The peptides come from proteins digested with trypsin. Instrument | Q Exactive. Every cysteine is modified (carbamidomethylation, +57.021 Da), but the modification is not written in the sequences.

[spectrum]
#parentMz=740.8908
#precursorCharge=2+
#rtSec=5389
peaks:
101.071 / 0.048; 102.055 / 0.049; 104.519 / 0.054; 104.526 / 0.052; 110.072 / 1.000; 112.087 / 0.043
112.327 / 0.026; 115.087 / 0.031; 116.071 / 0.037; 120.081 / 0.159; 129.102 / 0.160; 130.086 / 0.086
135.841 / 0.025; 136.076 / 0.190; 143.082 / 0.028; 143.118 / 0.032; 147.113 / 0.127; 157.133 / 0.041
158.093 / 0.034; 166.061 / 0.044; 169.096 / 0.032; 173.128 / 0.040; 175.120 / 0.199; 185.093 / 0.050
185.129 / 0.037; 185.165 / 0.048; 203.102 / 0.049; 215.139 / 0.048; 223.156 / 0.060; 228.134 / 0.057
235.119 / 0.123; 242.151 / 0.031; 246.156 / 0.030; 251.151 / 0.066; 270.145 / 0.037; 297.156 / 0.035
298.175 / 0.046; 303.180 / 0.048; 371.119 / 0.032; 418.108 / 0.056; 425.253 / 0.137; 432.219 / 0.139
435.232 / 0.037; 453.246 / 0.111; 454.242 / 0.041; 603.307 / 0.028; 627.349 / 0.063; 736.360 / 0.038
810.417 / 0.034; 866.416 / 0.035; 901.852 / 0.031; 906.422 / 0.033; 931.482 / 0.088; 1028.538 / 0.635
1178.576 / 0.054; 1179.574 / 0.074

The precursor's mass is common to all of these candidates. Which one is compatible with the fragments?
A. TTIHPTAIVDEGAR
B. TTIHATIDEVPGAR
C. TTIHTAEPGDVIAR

The answer is A. b and y ion matches: 8 for A, 6 for B and 5 for C.

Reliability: 99%
Marked peaks: 110.072 is immonium H | 1028.538 is y10 | 175.120 is y1 | 432.219 is y4 | 425.253 is a4 | 235.119 is int. HP | 453.246 is b4 | 931.482 is y9 | 251.151 is int. IH | 223.156 is int. IH-CO | 185.093 is b2-H2O | 203.102 is b2 | 102.055 is immonium E | 215.139 is int. TI | 303.180 is y3 | 298.175 is b3-H2O | 112.087 is immonium R-NH3 | 157.133 is int. AI-CO | 185.129 is int. AI | 270.145 is int. PTA | 435.232 is b4-H2O | 158.093 is y1-NH3 | 246.156 is y2